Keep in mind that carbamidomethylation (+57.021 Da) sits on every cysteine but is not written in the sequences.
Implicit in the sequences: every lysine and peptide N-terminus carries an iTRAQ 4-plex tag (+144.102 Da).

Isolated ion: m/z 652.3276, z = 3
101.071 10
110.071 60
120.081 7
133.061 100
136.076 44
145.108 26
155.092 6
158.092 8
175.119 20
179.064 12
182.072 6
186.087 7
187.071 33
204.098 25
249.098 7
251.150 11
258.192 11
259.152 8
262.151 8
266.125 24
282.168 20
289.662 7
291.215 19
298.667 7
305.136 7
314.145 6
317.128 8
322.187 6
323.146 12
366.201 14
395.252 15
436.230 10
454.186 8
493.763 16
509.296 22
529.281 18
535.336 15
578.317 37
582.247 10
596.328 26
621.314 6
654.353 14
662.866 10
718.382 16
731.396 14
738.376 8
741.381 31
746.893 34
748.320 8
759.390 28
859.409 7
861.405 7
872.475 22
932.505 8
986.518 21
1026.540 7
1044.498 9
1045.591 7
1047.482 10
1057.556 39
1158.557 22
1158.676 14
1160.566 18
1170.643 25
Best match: HLNSYINALHQGMQAN, 99%
Modified residues: only the fixed ones; Elemental formula: C81[13C]3H131N26[15N]O25S; Calculated mass: 1953.9601 Da; Neutral mass: 1953.961 Da; Cleavage: one end was not made by the enzyme
Annotated peaks: 133.061 [y1]; 110.071 [imm(H)]; 136.076 [imm(Y)]; 1057.556 [b8]; 578.317 [b4-H2O]; 746.893 [b12 2+]; 187.071 [y2-NH3]; 741.381 [b5-H2O]; 759.390 [b5]; 145.108 [intact tag]; 596.328 [b4]; 204.098 [y2]; 1170.643 [b9]; 266.125 [internal-HQ]; 509.296 [b3]; 872.475 [b6]; 986.518 [b7]; 282.168 [b1]; 529.281 [b8 2+]; 493.763 [b7 2+]; 718.382 [b11 2+]; 395.252 [b2]; 731.396 [a5]; 654.353 [b10 2+]; 323.146 [internal-HQG]; 251.150 [internal-LH]; 101.071 [imm(Q)]; 436.230 [internal-NALH]; 454.186 [internal-HQGM]; 738.376 [b12-NH3 2+]; 317.128 [internal-QGM]; 289.662 [b4-H2O 2+]; 186.087 [y2-H2O]; 298.667 [b4 2+]; 322.187 [internal-ALH]; 314.145 [y3-H2O]

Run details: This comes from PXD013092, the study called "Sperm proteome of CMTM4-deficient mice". Sample from Mus musculus. Conditions of this sample: material: sperm; itraq mix: Cmtm4 knockout and wild type. Peptides were generated by digestion with trypsin. The peptides were measured on Q Exactive.